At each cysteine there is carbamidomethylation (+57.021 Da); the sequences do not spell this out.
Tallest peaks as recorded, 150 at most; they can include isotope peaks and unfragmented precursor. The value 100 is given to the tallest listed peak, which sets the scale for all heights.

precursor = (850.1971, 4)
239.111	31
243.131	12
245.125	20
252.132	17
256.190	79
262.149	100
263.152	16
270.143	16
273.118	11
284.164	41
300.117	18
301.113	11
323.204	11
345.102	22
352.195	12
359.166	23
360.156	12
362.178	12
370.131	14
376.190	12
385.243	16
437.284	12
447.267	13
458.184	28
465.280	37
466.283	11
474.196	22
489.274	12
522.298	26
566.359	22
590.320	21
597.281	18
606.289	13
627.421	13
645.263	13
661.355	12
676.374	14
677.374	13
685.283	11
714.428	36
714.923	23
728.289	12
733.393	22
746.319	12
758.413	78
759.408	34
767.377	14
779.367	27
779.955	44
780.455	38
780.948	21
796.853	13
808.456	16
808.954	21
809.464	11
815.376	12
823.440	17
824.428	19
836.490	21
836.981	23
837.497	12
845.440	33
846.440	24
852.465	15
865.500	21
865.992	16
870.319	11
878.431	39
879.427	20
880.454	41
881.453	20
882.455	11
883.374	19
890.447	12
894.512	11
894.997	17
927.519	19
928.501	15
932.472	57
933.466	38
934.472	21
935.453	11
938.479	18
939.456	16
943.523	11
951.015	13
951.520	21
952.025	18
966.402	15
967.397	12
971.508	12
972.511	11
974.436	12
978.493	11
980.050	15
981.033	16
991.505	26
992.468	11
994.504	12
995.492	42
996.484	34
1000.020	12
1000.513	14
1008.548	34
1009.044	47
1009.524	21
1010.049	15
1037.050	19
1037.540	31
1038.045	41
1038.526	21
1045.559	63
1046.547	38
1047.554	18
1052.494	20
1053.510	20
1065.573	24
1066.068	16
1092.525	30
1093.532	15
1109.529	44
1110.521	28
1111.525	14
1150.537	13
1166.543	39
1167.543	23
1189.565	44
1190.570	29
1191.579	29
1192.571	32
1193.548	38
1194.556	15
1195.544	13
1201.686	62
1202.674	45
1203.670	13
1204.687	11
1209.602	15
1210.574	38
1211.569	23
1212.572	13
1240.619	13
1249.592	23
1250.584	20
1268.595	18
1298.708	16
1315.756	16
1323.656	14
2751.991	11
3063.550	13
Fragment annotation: 262.149 -> y2 | 758.413 -> y7 | 1045.559 -> y10 | 932.472 -> y9 | 465.280 -> b4 | 845.440 -> y8 | 1192.571 -> b11-NH3 | 458.184 -> internal LDND | 846.440 -> y8 iso1 | 359.166 -> y3-NH3 | 345.102 -> internal DND | 590.320 -> y5 | 1038.526 -> y18²⁺ | 245.125 -> y2-NH3 | 823.440 -> b7 | 252.132 -> internal PAT-H2O | 270.143 -> internal PAT | 263.152 -> y2 iso1 | 1209.602 -> b11 | 767.377 -> b14-H2O²⁺ | 676.374 -> b6 | 447.267 -> b4-H2O | 437.284 -> a4 | 661.355 -> y6 | 994.504 -> b9 | 352.195 -> internal ITH | 489.274 -> y4 | 376.190 -> y3 | 273.118 -> internal GNT | 466.283 -> b4 iso1 | 978.493 -> y26³⁺
Peptide call: IITHPNFNGNTLDNDIM[Oxidation]LIK[Lactyl]LSSPATLNSR
Assignment confidence: fair
Neutral mass: 3396.759 Da

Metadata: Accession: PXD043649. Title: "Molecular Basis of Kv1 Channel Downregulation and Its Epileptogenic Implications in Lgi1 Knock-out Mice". The sample under study is from Mus musculus. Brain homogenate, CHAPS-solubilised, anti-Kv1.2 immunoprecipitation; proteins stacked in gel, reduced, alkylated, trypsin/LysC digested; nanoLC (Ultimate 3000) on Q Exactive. The sample: extract: anti-Kv1.2 immunoprecipitate (CHAPS-solubilised). The digesting enzyme was trypsin. Measurements were performed with Q Exactive as the instrument.